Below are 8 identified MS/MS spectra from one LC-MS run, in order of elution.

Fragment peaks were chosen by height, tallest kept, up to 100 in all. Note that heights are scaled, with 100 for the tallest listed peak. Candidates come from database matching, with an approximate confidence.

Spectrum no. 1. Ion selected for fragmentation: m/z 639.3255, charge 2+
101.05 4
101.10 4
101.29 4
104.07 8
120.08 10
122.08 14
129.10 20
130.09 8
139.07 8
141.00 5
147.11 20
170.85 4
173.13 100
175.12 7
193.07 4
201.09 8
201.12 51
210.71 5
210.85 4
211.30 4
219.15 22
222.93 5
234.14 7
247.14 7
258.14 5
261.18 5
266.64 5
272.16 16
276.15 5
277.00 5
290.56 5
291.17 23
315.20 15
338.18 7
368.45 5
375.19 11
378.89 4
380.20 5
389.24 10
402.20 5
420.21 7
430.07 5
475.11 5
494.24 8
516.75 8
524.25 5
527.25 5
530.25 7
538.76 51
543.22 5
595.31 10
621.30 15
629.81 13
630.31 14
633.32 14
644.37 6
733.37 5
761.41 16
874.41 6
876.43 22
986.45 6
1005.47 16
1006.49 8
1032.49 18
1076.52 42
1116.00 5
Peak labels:
147.11	y1 +K
234.14	y2 +S
291.17	y3 +G
420.21	y4 +E
633.32	y6 +NV
761.41	y7 +K
876.43	y8 +D
1005.47	y9 +E
1076.52	y10 +A
538.76	y10++
595.31	y11++ +L
201.12	b2 +SL
272.16	b3 +A
129.10	y1-H2O
130.09	y1-NH3
402.20	y4-H2O
494.24	y9-H2O++
530.25	y10-NH3++
173.13	a2
629.81	precursor-H2O++
630.31	precursor-NH3++
201.09	internal AE
Peptide candidates:
1. SLAEDKNVEGSK as its M+1 isotope	near certain, 99%
Modified residues: none | Monoisotopic mass: 1275.6307 Da | Matched intensity: 61% | Cleavages seen: 10 of 11 | Organism: Marchantia polymorpha | Residues the ladder does not order: N7-V8

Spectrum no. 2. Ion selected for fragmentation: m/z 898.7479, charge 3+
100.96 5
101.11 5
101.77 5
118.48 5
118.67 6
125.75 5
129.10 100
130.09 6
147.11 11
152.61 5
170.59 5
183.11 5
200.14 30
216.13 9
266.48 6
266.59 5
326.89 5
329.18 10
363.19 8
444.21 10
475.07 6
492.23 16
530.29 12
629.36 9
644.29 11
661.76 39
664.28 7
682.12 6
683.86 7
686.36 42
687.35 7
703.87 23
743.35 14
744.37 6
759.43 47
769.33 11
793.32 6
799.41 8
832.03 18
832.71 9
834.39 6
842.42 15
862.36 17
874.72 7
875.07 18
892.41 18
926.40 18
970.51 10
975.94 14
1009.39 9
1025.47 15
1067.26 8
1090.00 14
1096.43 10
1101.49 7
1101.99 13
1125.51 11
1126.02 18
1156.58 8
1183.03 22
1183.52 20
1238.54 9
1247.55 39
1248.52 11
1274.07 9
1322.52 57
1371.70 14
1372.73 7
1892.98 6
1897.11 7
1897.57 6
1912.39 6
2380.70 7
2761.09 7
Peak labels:
147.11	y1 +K
363.19	y3 +SE
492.23	y4 +E
664.28	y6 +GD
793.32	y7 +E
1009.39	y9 +SE
1096.43	y10 +S
1322.52	y12 +PE
661.76	y12++
769.33	y14++ +SK
862.36	y16++ +GE
926.40	y17++ +K
975.94	y18++ +V
1025.47	y19++ +V
1090.00	y20++ +E
1125.51	y21++ +A
1183.03	y22++ +D
1247.55	y23++ +E
832.03	y23+++
200.14	b2 +AK
329.18	b3 +E
444.21	b4 +D
644.29	b6 +AE
743.35	b7 +V
842.42	b8 +V
970.51	b9 +K
1156.58	b11 +GE
1371.70	b13 +SK
686.36	b13++
799.41	b15++ +PE
1274.07	b24++
129.10	y1-H2O
130.09	y1-NH3
1238.54	y23-H2O++
183.11	b2-NH3
892.41	precursor-H2O+++
216.13	internal SK
101.11	Imm-K
1126.02	y21++ M+1
Peptide candidates:
1. AKEDAEVVKGESKPESSEEGDESEK as its M+1 isotope	near certain, 99%
Modified residues: none | Monoisotopic mass: 2692.2199 Da | Matched intensity: 68% | Cleavages seen: 17 of 24 | Organism: Marchantia polymorpha | Residues the ladder does not order: A1-K2, G10-E11, S12-K13, P14-E15, S17-E18, G20-D21, S23-E24

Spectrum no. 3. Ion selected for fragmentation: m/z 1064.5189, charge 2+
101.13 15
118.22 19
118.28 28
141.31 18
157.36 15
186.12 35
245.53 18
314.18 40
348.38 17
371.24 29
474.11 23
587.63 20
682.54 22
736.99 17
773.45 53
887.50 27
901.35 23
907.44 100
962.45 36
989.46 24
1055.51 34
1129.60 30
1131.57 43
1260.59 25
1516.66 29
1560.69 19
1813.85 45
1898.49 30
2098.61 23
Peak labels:
371.24	y3 +PVR
1131.57	y11
1260.59	y12 +E
1813.85	y17
907.44	y17++
186.12	b2 +GK
314.18	b3 +Q
962.45	y18-H2O++
1055.51	precursor-NH3++
Peptide candidates:
1. GKQPAEQQEEAGEATTTPVR as its M+1 isotope	very likely, 90%
Modified residues: none | Monoisotopic mass: 2126.0240 Da | Matched intensity: 45% | Cleavages seen: 5 of 19 | Residues the ladder does not order: G1-K2, P4-Q8, E10-T17, P18-R20

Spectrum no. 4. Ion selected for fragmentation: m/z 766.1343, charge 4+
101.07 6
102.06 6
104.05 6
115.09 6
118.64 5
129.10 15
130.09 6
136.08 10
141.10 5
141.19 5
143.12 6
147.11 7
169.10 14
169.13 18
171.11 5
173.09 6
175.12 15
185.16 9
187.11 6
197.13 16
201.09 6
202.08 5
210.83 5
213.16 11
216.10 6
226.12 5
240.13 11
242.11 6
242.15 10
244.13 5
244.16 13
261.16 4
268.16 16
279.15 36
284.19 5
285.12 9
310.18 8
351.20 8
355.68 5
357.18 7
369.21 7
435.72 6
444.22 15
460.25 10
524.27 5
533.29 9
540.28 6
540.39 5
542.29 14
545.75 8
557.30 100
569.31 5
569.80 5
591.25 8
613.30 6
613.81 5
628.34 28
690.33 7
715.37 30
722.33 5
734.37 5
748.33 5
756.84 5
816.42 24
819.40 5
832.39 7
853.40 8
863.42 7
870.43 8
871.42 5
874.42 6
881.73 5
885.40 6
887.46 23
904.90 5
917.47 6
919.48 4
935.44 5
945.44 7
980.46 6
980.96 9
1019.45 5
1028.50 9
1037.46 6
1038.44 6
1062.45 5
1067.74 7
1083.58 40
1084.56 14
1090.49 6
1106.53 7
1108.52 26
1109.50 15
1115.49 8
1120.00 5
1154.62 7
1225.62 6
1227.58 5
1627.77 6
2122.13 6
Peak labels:
175.12	y1 +R
460.25	y4 +PST
557.30	y5 +P
279.15	y5++
628.34	y6 +A
715.37	y7 +S
816.42	y8 +T
887.46	y9 +A
1083.58	y11 +PV
542.29	y11++
1154.62	y12 +A
213.16	b2 +VL
310.18	b5++ +DKY
734.37	b6 +D
863.42	b7 +E
1108.52	b10 +SSA
832.39	b16++
540.28	y5-NH3
870.43	y9-NH3
435.72	y9-NH3++
533.29	y11-H2O++
569.31	y12-NH3++
919.48	y20-H2O++
1090.49	b10-H2O
545.75	b10-H2O++
874.42	b17-NH3++
945.44	b19-NH3++
980.46	b20-H2O++
980.96	b20-NH3++
185.16	a2
141.10	internal AP-CO
143.12	internal VA-CO
169.10	internal AP
169.13	internal PV-CO
171.11	internal VA
173.09	internal AT
197.13	internal PV
216.10	internal TN
240.13	internal APA
244.13	internal DK
268.16	internal APV
357.18	internal TSAP
369.21	internal PVAT
102.06	Imm-E
136.08	Imm-Y
Peptide candidates:
1. VLDKYDESSAPAATNTTAAAPVATSAPPSTR as its M+1 isotope	near certain, 98%
Modified residues: none | Monoisotopic mass: 3059.5047 Da | Matched intensity: 63% | Cleavages seen: 15 of 30 | Residues the ladder does not order: V1-L2, D3-Y5, S8-A10, P11-T16, T17-A19, P21-V22, P28-T30

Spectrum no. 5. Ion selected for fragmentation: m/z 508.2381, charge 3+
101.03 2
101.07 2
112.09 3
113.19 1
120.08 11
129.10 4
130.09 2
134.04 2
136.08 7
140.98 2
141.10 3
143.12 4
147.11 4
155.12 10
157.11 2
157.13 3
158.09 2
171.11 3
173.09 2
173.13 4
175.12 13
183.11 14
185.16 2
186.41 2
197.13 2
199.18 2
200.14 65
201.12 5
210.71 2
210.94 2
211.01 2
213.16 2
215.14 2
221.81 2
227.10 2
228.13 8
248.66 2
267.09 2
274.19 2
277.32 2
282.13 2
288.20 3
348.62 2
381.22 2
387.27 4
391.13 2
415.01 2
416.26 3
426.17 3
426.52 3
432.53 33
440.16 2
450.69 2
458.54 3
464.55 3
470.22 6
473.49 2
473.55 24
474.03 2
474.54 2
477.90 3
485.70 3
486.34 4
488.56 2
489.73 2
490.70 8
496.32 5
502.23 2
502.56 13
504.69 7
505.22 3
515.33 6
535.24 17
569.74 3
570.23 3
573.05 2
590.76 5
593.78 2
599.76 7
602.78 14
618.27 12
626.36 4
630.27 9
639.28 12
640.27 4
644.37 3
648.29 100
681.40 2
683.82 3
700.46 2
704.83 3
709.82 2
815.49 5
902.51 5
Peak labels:
175.12	y1 +R
288.20	y2 +L
416.26	y3 +Q
515.33	y4 +V
485.70	y8++
535.24	y9++ +V
599.76	y10++ +E
648.29	y11++ +P
432.53	y11+++
704.83	y12++ +L
470.22	y12+++
228.13	b2 +NL
157.11	y1-H2O
158.09	y1-NH3
590.76	y10-H2O++
639.28	y11-H2O++
200.14	a2
502.23	precursor-H2O+++
502.56	precursor-NH3+++
143.12	internal VA-CO
171.11	internal VA
227.10	internal PE
101.07	Imm-Q
112.09	Imm-R-NH3
Peptide candidates:
1. NLPEVAGC(cam)EVQLR and a calcium ion in place of two protons (+37.947 Da), position not fixed by the fragments	very likely, 90%
Organism: Marchantia polymorpha

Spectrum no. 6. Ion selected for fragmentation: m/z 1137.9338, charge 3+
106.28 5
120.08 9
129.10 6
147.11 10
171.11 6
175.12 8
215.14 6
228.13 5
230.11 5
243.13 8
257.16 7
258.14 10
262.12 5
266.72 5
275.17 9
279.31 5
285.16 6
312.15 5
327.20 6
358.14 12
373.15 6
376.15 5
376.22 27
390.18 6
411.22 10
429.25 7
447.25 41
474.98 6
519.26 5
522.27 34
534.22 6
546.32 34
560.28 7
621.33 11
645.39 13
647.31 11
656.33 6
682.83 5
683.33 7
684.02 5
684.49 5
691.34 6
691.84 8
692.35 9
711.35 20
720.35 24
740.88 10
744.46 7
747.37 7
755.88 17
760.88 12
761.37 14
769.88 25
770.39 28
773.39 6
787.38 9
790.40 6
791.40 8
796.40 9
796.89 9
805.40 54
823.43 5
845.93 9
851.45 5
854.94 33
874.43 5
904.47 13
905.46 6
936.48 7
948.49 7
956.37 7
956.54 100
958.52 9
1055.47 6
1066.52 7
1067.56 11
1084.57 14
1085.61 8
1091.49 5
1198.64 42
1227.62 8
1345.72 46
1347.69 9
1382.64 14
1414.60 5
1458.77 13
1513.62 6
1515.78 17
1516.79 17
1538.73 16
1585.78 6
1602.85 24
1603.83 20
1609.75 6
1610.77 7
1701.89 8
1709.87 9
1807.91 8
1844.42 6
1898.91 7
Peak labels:
147.11	y1 +K
275.17	y2 +Q
376.22	y3 +T
447.25	y4 +A
546.32	y5 +V
645.39	y6 +V
744.46	y7 +V
956.54	y9 +PD
1198.64	y11 +NQ
1345.72	y12 +F
1458.77	y13 +L
1602.85	y15 +SG
1701.89	y16 +V
851.45	y16++
376.15	b3 +EVM(ox)
534.22	b5 +AS
787.38	b7 +PR
691.84	b12++
720.35	b13++ +G
769.88	b14++ +V
805.40	b15++ +A
854.94	b16++ +V
1807.91	b17 +V
904.47	b17++
1227.62	b23++
129.10	y1-H2O
257.16	y2-H2O
258.14	y2-NH3
429.25	y4-H2O
1067.56	y10-NH3
312.15	b3-CH4SO
358.14	b3-H2O
682.83	b12-H2O++
683.33	b12-NH3++
711.35	b13-H2O++
760.88	b14-H2O++
761.37	b14-NH3++
796.40	b15-H2O++
796.89	b15-NH3++
845.93	b16-H2O++
171.11	internal VA
228.13	internal GVA
230.11	internal TQ
262.12	internal FN
285.16	internal QGV
327.20	internal GVAV
390.18	internal FNQ
411.22	internal PDVV
120.08	Imm-F
692.35	b12++ M+1
770.39	b14++ M+1
Peptide candidates:
1. EVM(ox)ASPRPEQLQGVAVVSGLFNQPDVVVATQK as its M+2 isotope	near certain, 99%
Modified residues: oxidation on M3 | Monoisotopic mass: 3408.7711 Da | Matched intensity: 65% | Cleavages seen: 20 of 31 | Residues the ladder does not order: E1-M3, A4-S5, P6-R7, P8-Q12, S18-G19, N22-Q23, P24-D25

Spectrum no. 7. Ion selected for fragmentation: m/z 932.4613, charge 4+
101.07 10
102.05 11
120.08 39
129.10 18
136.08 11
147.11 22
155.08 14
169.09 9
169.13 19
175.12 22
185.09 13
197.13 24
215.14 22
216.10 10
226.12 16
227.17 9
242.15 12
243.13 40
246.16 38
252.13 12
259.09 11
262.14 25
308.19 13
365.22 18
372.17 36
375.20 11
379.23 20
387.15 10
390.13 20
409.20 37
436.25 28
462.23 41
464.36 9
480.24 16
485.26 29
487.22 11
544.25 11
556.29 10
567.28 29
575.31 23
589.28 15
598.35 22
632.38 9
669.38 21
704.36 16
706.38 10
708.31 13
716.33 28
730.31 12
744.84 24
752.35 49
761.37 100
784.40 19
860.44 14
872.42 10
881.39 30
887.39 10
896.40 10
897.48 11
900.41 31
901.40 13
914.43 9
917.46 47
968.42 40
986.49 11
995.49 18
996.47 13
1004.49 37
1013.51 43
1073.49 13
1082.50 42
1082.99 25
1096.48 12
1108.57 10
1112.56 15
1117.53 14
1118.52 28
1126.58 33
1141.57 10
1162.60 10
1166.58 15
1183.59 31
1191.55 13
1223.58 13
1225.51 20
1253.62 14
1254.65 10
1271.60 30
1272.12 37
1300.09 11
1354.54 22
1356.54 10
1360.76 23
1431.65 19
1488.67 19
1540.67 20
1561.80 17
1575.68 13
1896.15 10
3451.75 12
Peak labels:
175.12	y1 +R
246.16	y2 +A
375.20	y3 +E
462.23	y4 +S
575.31	y5 +L
704.36	y6 +E
761.37	y7 +G
860.44	y8 +V
917.46	y9 +G
1004.49	y10 +S
1118.52	y11 +N
1431.65	y14 +PDT
716.33	y14++
1488.67	y15 +G
744.84	y15++
1575.68	y16 +S
1082.50	y22++
1271.60	y26++
487.22	b5
544.25	b6 +G
730.31	b8 +AD
900.41	b10 +GL
1013.51	b11 +L
1126.58	b12 +I
1183.59	b13 +G
1561.80	b17
986.49	y10-H2O
881.39	y18-H2O++
1073.49	y22-H2O++
995.49	b11-H2O
996.47	b11-NH3
1108.57	b12-H2O
1166.58	b13-NH3
872.42	a10
155.08	internal GP
169.09	internal AP
169.13	internal PV-CO
197.13	internal PV
215.14	internal EL-CO
216.10	internal TN
226.12	internal PQ
227.17	internal LL
243.13	internal EL
252.13	internal GPP
308.19	internal PPL
365.22	internal IGPP
379.23	internal PPLA
589.28	internal PVMGGF
101.07	Imm-Q
102.05	Imm-E
120.08	Imm-F
Peptide candidates:
1. GGPQFGADGLLIGPPLAPVMGGFSGPDTNSGVGELSEAR as its M+2 isotope	near certain, 99%
Modified residues: none | Monoisotopic mass: 3723.8203 Da | Matched intensity: 57% | Cleavages seen: 22 of 38 | Residues the ladder does not order: G1-F5, A7-D8, G9-L10, P14-A17, P18-F23, P26-T28

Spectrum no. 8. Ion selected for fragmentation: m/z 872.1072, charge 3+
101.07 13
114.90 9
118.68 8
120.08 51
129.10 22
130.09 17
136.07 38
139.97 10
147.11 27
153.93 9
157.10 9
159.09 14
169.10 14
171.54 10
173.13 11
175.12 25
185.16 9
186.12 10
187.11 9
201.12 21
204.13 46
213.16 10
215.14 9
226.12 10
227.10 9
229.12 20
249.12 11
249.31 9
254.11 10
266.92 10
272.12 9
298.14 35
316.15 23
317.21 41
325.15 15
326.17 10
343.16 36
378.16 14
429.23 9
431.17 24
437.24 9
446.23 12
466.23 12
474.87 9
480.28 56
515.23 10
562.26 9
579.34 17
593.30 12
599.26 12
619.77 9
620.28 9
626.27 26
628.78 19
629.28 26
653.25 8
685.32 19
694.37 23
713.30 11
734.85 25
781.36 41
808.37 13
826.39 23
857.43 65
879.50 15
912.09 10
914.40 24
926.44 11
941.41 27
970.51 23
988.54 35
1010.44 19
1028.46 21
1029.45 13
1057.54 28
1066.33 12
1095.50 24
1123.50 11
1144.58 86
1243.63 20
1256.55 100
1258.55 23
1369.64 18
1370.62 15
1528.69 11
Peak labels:
147.11	y1 +K
204.13	y2 +G
317.21	y3 +L
480.28	y4 +Y
579.34	y5 +V
694.37	y6 +D
857.43	y7 +Y
429.23	y7++
970.51	y8 +L
1057.54	y9 +S
1144.58	y10 +S
1243.63	y11 +V
272.12	b3 +SPS
343.16	b4 +A
626.27	b7 +PDA
713.30	b8 +S
826.39	b9 +I
941.41	b10 +D
1028.46	b11 +S
1256.55	b13 +LD
1369.64	b14 +L
129.10	y1-H2O
130.09	y1-NH3
186.12	y2-H2O
187.11	y2-NH3
254.11	b3-H2O
325.15	b4-H2O
808.37	b9-H2O
1010.44	b11-H2O
1123.50	b12-H2O
157.10	a2
169.10	internal AP
173.13	internal SI-CO
185.16	internal LV-CO
201.12	internal SI
213.16	internal LV
229.12	internal ID
298.14	internal SID-H2O
316.15	internal SID
378.16	internal YDV
431.17	internal DSLD
136.07	Imm-Y
Peptide candidates:
1. SPSAPDASIDSLDLVSSLYDVYLGK as its M+2 isotope	near certain, 99%
Modified residues: none | Monoisotopic mass: 2611.2905 Da | Matched intensity: 62% | Cleavages seen: 19 of 24 | Residues the ladder does not order: S1-S3, P5-A7, L12-D13

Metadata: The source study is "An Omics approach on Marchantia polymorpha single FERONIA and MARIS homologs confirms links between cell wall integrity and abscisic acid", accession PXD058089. The sample originates from Marchantia polymorpha. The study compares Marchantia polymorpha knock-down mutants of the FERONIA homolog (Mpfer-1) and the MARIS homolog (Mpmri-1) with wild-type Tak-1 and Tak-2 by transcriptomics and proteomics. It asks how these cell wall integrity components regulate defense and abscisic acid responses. Sample details: run type: fraction series; material: thallus with rhizoids; pooled conditions: Tak-1, Tak-2, Mpfer-1, Mpmri-1; extract: strong cation exchange fractionation; fraction: SCX fraction 6. enzyme=trypsin. Tandem mass spectra were obtained on Q Exactive Plus by means of HCD fragmentation.